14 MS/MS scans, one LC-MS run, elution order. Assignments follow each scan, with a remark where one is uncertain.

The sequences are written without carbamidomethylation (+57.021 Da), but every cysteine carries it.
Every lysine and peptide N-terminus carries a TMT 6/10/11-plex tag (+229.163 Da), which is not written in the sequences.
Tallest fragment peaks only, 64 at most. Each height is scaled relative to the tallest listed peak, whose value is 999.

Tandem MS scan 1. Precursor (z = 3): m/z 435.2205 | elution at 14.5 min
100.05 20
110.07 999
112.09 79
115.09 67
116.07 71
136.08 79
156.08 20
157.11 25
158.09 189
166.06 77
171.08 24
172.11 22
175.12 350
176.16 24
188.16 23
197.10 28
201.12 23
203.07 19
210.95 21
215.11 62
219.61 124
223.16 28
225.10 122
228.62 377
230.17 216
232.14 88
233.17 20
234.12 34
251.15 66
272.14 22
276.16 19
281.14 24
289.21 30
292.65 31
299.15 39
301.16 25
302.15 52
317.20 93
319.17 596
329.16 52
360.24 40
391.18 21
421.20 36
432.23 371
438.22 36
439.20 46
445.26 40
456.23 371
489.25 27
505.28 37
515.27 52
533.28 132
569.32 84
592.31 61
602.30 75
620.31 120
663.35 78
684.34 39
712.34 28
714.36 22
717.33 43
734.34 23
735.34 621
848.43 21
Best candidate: SDTSDIHSGR
ID confidence: 99%
Could also be: none close
PTMs: only the fixed ones
Precursor mass error: +2.3 ppm
Source protein: NEDD4-like E3 ubiquitin-protein ligase WWP1 (Wwp1, Q8BZZ3)
Measured neutral mass: 1302.640 Da
Explained peaks:
H immonium: 110.07
b(5): 735.34
y(3): 319.17
y(4)^2: 228.62
b(2): 432.23
y(4): 456.23
y(1): 175.12
whole tag: 230.17
y(1)-17: 158.09
b(3): 533.28
y(4)-18^2: 219.61
int(HS): 225.10
b(4): 620.31
b(1): 317.20
y(2): 232.14
y(5): 569.32
R-17 immonium: 112.09
b(4)-18: 602.30
int(IH): 251.15
y(2)-17: 215.11
a(4): 592.31
b(3)-18: 515.27
y(3)-17: 302.15
y(4)-17: 439.20
b(5)-18: 717.33
y(6): 684.34
a(3): 505.28
y(4)-18: 438.22
a(1): 289.21
int(IH-28): 223.16
int(HS-28): 197.10
y(3)-18: 301.16
y(1)-18: 157.11
b(6): 848.43
int(SD): 203.07
y(5)-18^2: 276.16

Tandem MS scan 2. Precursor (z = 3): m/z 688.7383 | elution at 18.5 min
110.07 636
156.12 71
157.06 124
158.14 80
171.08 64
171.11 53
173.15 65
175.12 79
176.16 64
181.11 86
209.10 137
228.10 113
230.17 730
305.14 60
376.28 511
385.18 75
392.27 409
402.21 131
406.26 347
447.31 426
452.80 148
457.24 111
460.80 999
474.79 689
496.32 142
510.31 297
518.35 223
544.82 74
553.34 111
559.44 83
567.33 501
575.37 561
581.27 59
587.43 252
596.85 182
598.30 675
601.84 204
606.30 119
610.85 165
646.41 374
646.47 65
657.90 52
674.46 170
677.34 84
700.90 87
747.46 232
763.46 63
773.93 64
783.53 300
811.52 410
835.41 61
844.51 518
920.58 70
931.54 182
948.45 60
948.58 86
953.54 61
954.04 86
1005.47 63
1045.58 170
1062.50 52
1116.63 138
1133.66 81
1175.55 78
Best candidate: KSHHANSPTAGAAK
ID confidence: 99%
Could also be: none close
PTMs: only the fixed ones
Precursor mass error: +4.2 ppm
Source protein: Microtubule-associated protein RP/EB family member 2 (Mapre2, Q8R001)
Measured neutral mass: 2063.193 Da
Explained peaks:
whole tag: 230.17
b(4)^2: 474.79
H immonium: 110.07
y(4): 575.37
y(7): 844.51
y(1): 376.28
b(6)^2: 567.33
y(2): 447.31
b(3): 811.52
y(5): 646.41
b(3)^2: 406.26
a(3): 783.53
b(5)^2: 510.31
b(1): 587.43
y(6): 747.46
y(3): 518.35
b(7)-18^2: 601.84
y(8): 931.54
b(2): 674.46
y(9): 1045.58
b(7)^2: 610.85
y(10): 1116.63
int(HA): 209.10
b(9)-18^2: 700.90
b(4): 948.58
int(HA-28): 181.11
a(1): 559.44
b(6): 1133.66
a(4): 920.58
a(2): 646.47
b(11)^2: 773.93

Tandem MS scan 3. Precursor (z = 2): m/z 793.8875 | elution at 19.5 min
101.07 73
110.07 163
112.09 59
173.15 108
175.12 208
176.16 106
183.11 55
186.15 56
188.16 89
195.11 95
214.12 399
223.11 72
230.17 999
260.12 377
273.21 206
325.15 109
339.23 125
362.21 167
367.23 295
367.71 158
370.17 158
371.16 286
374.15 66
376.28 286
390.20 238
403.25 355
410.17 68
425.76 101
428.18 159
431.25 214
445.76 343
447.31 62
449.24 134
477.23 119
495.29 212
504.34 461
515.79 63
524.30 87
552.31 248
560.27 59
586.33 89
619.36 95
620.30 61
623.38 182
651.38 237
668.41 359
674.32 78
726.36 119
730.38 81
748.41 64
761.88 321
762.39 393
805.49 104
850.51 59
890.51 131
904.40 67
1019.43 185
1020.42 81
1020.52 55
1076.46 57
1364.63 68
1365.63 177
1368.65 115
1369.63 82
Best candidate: CSM(ox)NTEDGAK
ID confidence: 90%
Could also be: none close
PTMs: oxidation on M3
Precursor mass error: +7.7 ppm
Source protein: (E3-independent) E2 ubiquitin-conjugating enzyme UBE2O (Ube2o, Q6ZPJ3)
Measured neutral mass: 1585.760 Da
Explained peaks:
whole tag: 230.17
y(3): 504.34
p-64^2 13C: 762.39
p-64^2: 761.88
y(1): 376.28
b(1): 390.20
b(7)-64: 1019.43
a(1): 362.21
a(2): 449.24
b(2): 477.23
y(4): 619.36
b(4)-64: 674.32
b(6)-64: 904.40
y(5): 748.41
y(2): 447.31
b(3)-64: 560.27
b(8)-64: 1076.46

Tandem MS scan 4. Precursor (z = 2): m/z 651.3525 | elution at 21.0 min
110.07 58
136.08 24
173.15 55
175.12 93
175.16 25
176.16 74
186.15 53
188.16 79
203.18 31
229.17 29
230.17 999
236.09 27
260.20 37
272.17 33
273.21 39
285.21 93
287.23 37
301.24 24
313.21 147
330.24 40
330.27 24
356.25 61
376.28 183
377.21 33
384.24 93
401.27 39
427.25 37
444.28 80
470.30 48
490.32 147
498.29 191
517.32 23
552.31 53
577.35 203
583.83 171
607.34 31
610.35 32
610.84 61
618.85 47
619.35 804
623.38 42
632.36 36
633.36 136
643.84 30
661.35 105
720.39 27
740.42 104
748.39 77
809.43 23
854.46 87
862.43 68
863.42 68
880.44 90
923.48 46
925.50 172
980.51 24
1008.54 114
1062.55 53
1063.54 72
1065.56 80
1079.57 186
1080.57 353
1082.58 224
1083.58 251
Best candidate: M(ox)ANYSNK
ID confidence: 90%
Could also be: none close
PTMs: oxidation on M1
Precursor mass error: +4.1 ppm
Source protein: Pyruvate dehydrogenase phosphatase regulatory subunit, mitochondrial (Pdpr, Q7TSQ8)
Measured neutral mass: 1300.690 Da
Explained peaks:
whole tag: 230.17
p-64^2: 619.35
y(3): 577.35
b(3)-64: 498.29
y(1): 376.28
y(6): 925.50
y(2): 490.32
b(4)-64: 661.35
y(4): 740.42
b(2)-64: 384.24
y(5): 854.46
b(5)-64: 748.39
b(6)-64: 862.43
b(1): 377.21
Y immonium: 136.08

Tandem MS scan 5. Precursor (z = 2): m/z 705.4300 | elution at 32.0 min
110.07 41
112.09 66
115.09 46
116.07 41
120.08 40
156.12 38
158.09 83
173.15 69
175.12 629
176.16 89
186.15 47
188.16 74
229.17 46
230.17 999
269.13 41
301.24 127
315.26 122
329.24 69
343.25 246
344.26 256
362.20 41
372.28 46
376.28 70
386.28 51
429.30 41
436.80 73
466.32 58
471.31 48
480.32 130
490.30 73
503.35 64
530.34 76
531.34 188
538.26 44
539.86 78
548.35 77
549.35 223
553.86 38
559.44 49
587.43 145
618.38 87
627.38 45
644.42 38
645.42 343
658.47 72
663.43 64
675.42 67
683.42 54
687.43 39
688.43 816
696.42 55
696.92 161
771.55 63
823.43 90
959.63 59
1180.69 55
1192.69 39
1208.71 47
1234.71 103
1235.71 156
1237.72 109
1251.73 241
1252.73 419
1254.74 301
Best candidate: KALTSFER
ID confidence: 99%
Could also be: none close
PTMs: only the fixed ones
Precursor mass error: +0.7 ppm
Source protein: Trifunctional enzyme subunit alpha, mitochondrial (Hadha, Q8BMS1)
Measured neutral mass: 1408.845 Da
Explained peaks:
whole tag: 230.17
y(1): 175.12
p-17^2: 696.92
b(1): 587.43
b(5)^2: 480.32
y(7): 823.43
b(7)^2: 618.38
y(1)-17: 158.09
b(4)^2: 436.80
b(2): 658.47
R-17 immonium: 112.09
b(3): 771.55
b(5): 959.63
p-18^2: 696.42
a(1): 559.44
b(5)-18^2: 471.31
y(4): 538.26
F immonium: 120.08
b(6)^2: 553.86

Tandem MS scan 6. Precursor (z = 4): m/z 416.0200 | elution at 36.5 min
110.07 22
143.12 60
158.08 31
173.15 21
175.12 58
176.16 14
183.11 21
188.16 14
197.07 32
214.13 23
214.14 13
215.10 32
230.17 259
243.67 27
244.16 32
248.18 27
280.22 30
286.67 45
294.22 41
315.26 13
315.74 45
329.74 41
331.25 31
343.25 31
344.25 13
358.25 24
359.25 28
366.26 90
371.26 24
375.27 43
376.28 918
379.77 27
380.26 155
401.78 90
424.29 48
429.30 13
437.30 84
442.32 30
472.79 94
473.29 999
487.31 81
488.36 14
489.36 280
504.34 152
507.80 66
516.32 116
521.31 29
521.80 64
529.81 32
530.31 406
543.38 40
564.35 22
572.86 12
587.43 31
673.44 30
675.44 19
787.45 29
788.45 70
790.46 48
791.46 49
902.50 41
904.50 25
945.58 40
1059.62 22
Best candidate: KATADNLIK
ID confidence: 99%
Could also be: none close
PTMs: only the fixed ones
Precursor mass error: +1.0 ppm
Source protein: Enoyl-CoA delta isomerase 1, mitochondrial (Eci1, P42125)
Measured neutral mass: 1660.051 Da
Explained peaks:
b(5)^2: 473.29
y(1): 376.28
b(6)^2: 530.31
y(2): 489.36
whole tag: 230.17
b(3)^2: 380.26
b(6)-17^2: 521.80
b(2)^2: 329.74
b(1)^2: 294.22
b(5): 945.58
b(1): 587.43
b(6)-18^2: 521.31
y(1)-17: 359.25
b(3)-18^2: 371.26
b(6): 1059.62

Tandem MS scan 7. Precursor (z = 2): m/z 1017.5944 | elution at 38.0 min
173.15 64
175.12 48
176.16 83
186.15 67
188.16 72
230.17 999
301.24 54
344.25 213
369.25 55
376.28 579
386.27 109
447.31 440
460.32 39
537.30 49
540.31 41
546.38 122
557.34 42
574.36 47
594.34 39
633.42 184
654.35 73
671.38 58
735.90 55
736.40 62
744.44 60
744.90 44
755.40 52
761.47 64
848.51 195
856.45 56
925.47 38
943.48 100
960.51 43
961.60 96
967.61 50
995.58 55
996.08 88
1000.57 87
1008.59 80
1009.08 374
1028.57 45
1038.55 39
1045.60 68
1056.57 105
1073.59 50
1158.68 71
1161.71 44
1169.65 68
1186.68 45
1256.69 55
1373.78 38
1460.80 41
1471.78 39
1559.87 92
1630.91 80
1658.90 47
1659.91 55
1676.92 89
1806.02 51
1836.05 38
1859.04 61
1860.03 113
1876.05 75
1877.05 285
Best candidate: RGNNTTSLLSQSVAK
ID confidence: 99%
Could also be: none close
PTMs: only the fixed ones
Precursor mass error: +5.3 ppm
Source protein: Cytochrome b-c1 complex subunit 2, mitochondrial (Uqcrc2, Q9DB77)
Measured neutral mass: 2033.174 Da
Explained peaks:
whole tag: 230.17
y(1): 376.28
y(2): 447.31
p-17^2: 1009.08
y(6): 848.51
y(4): 633.42
y(3): 546.38
b(1): 386.27
b(8)-17: 1056.57
b(7)-17: 943.48
y(7): 961.60
y(14)-18: 1630.91
p-18^2: 1008.59
b(4)-17: 654.35
a(9): 1158.68
a(8): 1045.60
b(9)-17: 1169.65
y(5): 761.47
b(12)-18^2 13C: 736.40
y(5)-17: 744.44
b(4): 671.38
b(6)-17: 856.45
b(14) 13C: 1659.91
b(10)-17: 1256.69
b(12)-18^2: 735.90
b(5)-17: 755.40
b(8): 1073.59
b(8)^2: 537.30
b(14): 1658.90
b(9): 1186.68
y(9): 1161.71
b(12)^2: 744.90
b(7): 960.51
b(3): 557.34
b(3)-17: 540.31
b(12)-17: 1471.78

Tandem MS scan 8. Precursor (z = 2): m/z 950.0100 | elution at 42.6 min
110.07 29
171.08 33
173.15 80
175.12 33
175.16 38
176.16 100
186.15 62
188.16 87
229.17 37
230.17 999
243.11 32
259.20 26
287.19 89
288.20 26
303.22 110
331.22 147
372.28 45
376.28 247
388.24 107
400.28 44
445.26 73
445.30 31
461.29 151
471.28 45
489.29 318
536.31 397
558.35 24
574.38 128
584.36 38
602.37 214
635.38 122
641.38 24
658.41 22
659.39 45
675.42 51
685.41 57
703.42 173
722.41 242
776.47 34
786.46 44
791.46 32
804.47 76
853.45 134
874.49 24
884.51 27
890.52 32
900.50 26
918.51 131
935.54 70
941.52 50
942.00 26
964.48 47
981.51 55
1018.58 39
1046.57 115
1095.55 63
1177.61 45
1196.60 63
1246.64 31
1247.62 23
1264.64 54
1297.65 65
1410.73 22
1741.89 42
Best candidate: TGTLTTNQMSVCK
ID confidence: 99%
Could also be: none close
PTMs: only the fixed ones
Precursor mass error: +2.5 ppm
Source protein: Sarcoplasmic/endoplasmic reticulum calcium ATPase 1 (Atp2a1, Q8R429)
Measured neutral mass: 1898.005 Da
Explained peaks:
whole tag: 230.17
y(2): 536.31
b(3): 489.29
y(1): 376.28
y(4): 722.41
b(4): 602.37
b(5): 703.42
a(3): 461.29
b(1): 331.22
y(5): 853.45
b(7): 918.51
a(4): 574.38
y(3): 635.38
b(8): 1046.57
a(1): 303.22
b(2): 388.24
b(6): 804.47
y(9): 1297.65
y(8): 1196.60
y(7): 1095.55
b(5)-18: 685.41
y(6): 981.51
b(10): 1264.64
a(5): 675.42
y(6)-17: 964.48
b(3)-18: 471.28
b(9): 1177.61
b(6)-18: 786.46
a(8): 1018.58
b(4)-18: 584.36
a(6): 776.47
int(NQ): 243.11
a(7): 890.52
b(10)-18: 1246.64
b(7)-18: 900.50
b(10)-17: 1247.62
y(10): 1410.73

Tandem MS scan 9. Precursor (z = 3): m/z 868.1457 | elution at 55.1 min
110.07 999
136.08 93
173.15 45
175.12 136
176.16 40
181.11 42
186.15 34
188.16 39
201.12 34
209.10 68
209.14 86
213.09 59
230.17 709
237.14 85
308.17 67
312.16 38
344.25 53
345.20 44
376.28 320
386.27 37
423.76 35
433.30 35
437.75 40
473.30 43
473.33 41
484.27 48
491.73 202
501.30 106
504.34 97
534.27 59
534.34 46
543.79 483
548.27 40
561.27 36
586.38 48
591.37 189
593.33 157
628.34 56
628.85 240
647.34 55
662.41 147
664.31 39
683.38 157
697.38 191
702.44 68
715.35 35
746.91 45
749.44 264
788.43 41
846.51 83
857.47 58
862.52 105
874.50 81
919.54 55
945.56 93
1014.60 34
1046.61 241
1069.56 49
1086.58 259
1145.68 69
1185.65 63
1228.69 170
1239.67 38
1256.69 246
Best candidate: RDYPLPDVAHVTM(ox)LSASQK
ID confidence: 99%
Could also be: none close
PTMs: oxidation on M13
Precursor mass error: +6.2 ppm
Source protein: Cytochrome c oxidase subunit 4 isoform 1, mitochondrial (Cox4i1, P19783)
Measured neutral mass: 2601.415 Da
Explained peaks:
H immonium: 110.07
whole tag: 230.17
b(7)^2: 543.79
y(1): 376.28
y(5): 749.44
b(7): 1086.58
b(9): 1256.69
y(8)-64: 1046.61
b(9)^2: 628.85
b(10)^2: 697.38
y(3): 591.37
a(9): 1228.69
b(8)^2: 593.33
y(4): 662.41
b(2): 501.30
y(6): 862.52
y(2): 504.34
Y immonium: 136.08
y(7)-64: 945.56
int(HV-28): 209.14
int(HV): 237.14
a(5): 846.51
b(5): 874.50
y(9)-64: 1145.68
int(AH): 209.10
int(VAH): 308.17
b(8): 1185.65
int(PD): 213.09
b(5)-17: 857.47
b(3)-17: 647.34
b(7)-17: 1069.56
b(2)-17: 484.27
b(11)^2: 746.91
int(AH-28): 181.11
b(12)-18^2: 788.43
b(5)^2: 437.75
b(9)-17: 1239.67
int(PDV): 312.16
b(1): 386.27
int(VT): 201.12

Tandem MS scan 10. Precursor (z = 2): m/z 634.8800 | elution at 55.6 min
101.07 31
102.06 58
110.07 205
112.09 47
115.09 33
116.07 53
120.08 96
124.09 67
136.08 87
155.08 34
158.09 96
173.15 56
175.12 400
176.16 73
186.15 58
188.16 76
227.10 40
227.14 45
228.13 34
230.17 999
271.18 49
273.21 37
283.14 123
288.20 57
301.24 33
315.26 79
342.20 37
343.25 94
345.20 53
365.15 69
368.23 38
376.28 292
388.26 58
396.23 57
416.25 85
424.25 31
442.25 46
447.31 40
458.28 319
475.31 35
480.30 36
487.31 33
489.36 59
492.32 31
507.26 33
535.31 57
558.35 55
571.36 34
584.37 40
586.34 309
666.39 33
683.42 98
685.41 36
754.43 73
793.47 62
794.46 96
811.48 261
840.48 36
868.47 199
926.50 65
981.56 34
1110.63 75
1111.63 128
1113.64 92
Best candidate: LDQPANLLR
ID confidence: 99%
Could also be: none close
PTMs: only the fixed ones
Precursor mass error: +0.3 ppm
Source protein: Eukaryotic translation initiation factor 4 gamma 3 (Eif4g3, Q80XI3)
Measured neutral mass: 1267.745 Da
Explained peaks:
whole tag: 230.17
y(1): 175.12
b(2): 458.28
b(3): 586.34
y(7): 811.48
b(6): 868.47
int(PAN): 283.14
y(6): 683.42
y(1)-17: 158.09
y(7)-17: 794.46
b(1): 343.25
a(1): 315.26
b(5): 754.43
y(8): 926.50
int(PANL): 396.23
y(2): 288.20
a(3): 558.35
y(2)-17: 271.18
R-17 immonium: 112.09
a(6): 840.48
b(7): 981.56
y(6)-17: 666.39
Q immonium: 101.07

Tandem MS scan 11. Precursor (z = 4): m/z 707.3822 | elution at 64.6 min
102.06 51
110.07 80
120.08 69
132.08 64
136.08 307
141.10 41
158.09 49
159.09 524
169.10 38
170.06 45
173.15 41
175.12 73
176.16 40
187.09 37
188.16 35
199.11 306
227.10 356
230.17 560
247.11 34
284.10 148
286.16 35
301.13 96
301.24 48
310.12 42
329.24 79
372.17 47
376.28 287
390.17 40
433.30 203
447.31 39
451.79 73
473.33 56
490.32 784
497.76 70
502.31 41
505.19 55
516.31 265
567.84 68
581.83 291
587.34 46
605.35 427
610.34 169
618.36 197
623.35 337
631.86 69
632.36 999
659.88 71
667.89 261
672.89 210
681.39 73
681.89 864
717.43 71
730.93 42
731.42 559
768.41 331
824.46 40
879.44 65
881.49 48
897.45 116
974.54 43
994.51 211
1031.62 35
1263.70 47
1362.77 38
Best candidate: VSKEEMTVVWNAPEYDGGK
ID confidence: 99%
Could also be: none close
PTMs: only the fixed ones
Precursor mass error: +4.2 ppm
Source protein: Titin (Ttn, A2ASS6)
Measured neutral mass: 2825.500 Da
Explained peaks:
b(7)^2: 632.36
b(8)^2: 681.89
y(3): 490.32
whole tag: 230.17
b(9)^2: 731.42
W immonium: 159.09
y(4): 605.35
int(PE): 227.10
b(7)-18^2: 623.35
y(5): 768.41
Y immonium: 136.08
int(PE-28): 199.11
b(6)^2: 581.83
y(1): 376.28
b(5)^2: 516.31
y(7): 994.51
b(8)-18^2: 672.89
y(2): 433.30
y(6): 897.45
int(WN): 301.13
b(1): 329.24
b(4)^2: 451.79
y(7)^2: 497.76
y(6)-18: 879.44
int(PEYD): 505.19
E immonium: 102.06
a(1): 301.24
b(11)^2: 881.49
b(7): 1263.70
int(WNA): 372.17
y(4)-18: 587.34
int(AP-28): 141.10
b(10)^2: 824.46
int(PEY): 390.17
int(AP): 169.10
b(8): 1362.77
int(VW): 286.16
b(5): 1031.62

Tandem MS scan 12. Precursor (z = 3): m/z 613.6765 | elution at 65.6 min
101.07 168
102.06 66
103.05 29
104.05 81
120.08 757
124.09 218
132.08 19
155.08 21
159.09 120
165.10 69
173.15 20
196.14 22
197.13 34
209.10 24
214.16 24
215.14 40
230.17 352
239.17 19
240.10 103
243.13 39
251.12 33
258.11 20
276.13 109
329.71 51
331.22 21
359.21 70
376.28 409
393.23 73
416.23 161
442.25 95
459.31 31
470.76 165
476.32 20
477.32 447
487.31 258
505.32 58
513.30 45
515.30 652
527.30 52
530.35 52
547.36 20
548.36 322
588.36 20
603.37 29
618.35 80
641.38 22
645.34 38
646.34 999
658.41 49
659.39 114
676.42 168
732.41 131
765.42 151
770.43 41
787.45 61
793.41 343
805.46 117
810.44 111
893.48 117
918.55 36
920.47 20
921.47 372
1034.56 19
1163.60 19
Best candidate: EGVMFQIEQATK
ID confidence: 99%
Could also be: none close
PTMs: only the fixed ones
Precursor mass error: +3.4 ppm
Source protein: Mammalian ependymin-related protein 1 (Epdr1, Q99M71)
Measured neutral mass: 1838.008 Da
Explained peaks:
b(4): 646.34
F immonium: 120.08
b(3): 515.30
y(2): 477.32
y(1): 376.28
b(6): 921.47
whole tag: 230.17
b(5): 793.41
y(3): 548.36
a(3): 487.31
y(4): 676.42
Q immonium: 101.07
b(2): 416.23
a(5): 765.42
y(5): 805.46
a(6): 893.48
y(4)-17: 659.39
int(FQ): 276.13
int(EQ-18): 240.10
M immonium: 104.05
a(4): 618.35
b(1): 359.21
E immonium: 102.06
y(5)-18: 787.45
y(3)-18: 530.35
y(4)-18^2: 329.71
y(4)-18: 658.41
int(IE-28): 215.14
int(IE): 243.13
y(6): 918.55
y(2)-18: 459.31
a(1): 331.22
int(EQ): 258.11
y(2)^2: 239.17
b(7): 1034.56
b(8): 1163.60

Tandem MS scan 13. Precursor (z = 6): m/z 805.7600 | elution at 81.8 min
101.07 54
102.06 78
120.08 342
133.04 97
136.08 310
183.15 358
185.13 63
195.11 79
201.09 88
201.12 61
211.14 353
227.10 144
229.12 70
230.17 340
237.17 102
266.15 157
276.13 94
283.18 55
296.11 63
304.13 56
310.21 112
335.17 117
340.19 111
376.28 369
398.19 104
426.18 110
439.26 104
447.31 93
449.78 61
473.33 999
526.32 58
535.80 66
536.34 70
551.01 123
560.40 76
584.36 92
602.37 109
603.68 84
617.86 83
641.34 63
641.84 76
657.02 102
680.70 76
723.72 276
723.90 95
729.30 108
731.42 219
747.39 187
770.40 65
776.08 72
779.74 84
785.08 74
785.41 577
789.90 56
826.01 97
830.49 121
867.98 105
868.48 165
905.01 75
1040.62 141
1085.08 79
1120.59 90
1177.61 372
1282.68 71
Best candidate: KYEATLEKCCAEANPPACYGTVLAEFQPLVEEPK
ID confidence: 60%
Could also be: none close
Measured neutral mass: 4828.516 Da
Explained peaks:
y(2): 473.33
y(1): 376.28
F immonium: 120.08
whole tag: 230.17
Y immonium: 136.08
y(4): 731.42
int(PPA): 266.15
y(7): 1040.62
b(8)^3: 551.01
y(5): 830.49
int(PLV): 310.21
int(PPAC): 426.18
y(3): 602.37
int(PLVE): 439.26
y(2)^2: 237.17
C(cam) immonium: 133.04
b(8)^2: 826.01
y(3)-18: 584.36
E immonium: 102.06
b(5)^2: 526.32
Q immonium: 101.07

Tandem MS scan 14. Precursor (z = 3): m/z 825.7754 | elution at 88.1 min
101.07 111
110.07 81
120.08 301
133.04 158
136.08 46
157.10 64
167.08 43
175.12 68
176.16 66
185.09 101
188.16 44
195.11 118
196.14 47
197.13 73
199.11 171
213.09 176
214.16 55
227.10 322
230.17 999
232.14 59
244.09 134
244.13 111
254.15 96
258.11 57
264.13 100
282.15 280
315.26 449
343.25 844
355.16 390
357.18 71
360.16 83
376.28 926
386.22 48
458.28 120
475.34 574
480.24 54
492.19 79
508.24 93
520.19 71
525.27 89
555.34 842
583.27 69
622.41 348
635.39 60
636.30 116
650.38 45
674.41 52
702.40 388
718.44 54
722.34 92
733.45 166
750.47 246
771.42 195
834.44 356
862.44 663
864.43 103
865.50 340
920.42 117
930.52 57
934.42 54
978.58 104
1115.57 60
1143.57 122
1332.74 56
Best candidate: IPDFCPPSPEQIDQFVK
ID confidence: 99%
Could also be: none close
PTMs: only the fixed ones
Precursor mass error: +4.9 ppm
Source protein: Dual specificity protein phosphatase 23 (Dusp23, Q6NT99)
Measured neutral mass: 2474.304 Da
Explained peaks:
whole tag: 230.17
y(1): 376.28
b(1): 343.25
b(3): 555.34
b(5): 862.44
y(2): 475.34
a(1): 315.26
int(PEQ): 355.16
b(4): 702.40
a(5): 834.44
y(3): 622.41
y(5): 865.50
int(PE): 227.10
F immonium: 120.08
int(PPS): 282.15
y(4): 750.47
int(PD): 213.09
int(PE-28): 199.11
y(4)-17: 733.45
C(cam) immonium: 133.04
int(DQ): 244.09
b(8): 1143.57
int(PP): 195.11
int(PPSPEQ): 636.30
Q immonium: 101.07
y(6): 978.58
int(PS): 185.09
int(PPS-18): 264.13
int(PPSPE): 508.24
int(PDF): 360.16
int(QID): 357.18
int(PDFC): 520.19
int(PEQID): 583.27
int(PS-28): 157.10
int(EQ): 258.11
y(9): 1332.74
a(4): 674.41
int(PS-18): 167.08

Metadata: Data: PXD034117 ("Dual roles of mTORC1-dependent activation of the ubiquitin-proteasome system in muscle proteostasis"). Sample species: Mus musculus. The proteins had been digested by trypsin. Tandem mass spectra were obtained on Q Exactive HF.